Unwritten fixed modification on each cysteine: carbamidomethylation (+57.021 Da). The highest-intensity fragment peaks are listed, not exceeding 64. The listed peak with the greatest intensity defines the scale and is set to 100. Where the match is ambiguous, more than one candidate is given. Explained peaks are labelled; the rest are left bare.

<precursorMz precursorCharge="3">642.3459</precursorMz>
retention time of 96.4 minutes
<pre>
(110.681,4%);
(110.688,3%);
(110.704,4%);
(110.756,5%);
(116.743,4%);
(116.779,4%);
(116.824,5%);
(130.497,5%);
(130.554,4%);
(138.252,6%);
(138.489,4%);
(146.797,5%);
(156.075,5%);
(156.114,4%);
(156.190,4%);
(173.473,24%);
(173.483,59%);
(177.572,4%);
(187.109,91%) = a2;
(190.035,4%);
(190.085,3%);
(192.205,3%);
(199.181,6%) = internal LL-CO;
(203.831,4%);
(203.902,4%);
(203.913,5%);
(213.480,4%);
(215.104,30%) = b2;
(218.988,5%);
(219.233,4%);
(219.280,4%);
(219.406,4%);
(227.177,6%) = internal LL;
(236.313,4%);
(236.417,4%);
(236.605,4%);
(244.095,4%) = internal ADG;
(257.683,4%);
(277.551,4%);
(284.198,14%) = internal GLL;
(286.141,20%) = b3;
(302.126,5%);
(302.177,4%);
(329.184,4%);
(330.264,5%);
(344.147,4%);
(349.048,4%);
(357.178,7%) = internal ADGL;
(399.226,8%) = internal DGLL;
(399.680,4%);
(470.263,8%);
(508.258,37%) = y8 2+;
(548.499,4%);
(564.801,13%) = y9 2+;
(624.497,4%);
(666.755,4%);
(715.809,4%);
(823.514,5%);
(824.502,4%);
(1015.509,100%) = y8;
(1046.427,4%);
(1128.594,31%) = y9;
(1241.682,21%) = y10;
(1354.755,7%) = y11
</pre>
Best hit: DVADGLLILPEEVEKER
Match confidence: 0.90
Modified residues: none | Chemical formula: C84H141N21O30 | Monoisotopic mass: 1924.0153 Da | Matched intensity: 59% | Protein's organism: Nitratidesulfovibrio vulgaris | Precursor neutral mass: 1924.016 Da | Residues whose order the peaks leave open: D1-V2, D4-L6, P10-R17

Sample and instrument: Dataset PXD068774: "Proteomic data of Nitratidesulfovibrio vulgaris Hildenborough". This one is from Nitratidesulfovibrio vulgaris str. Hildenborough. Digested with trypsin. Note that the data were acquired on Orbitrap Fusion with HCD fragmentation.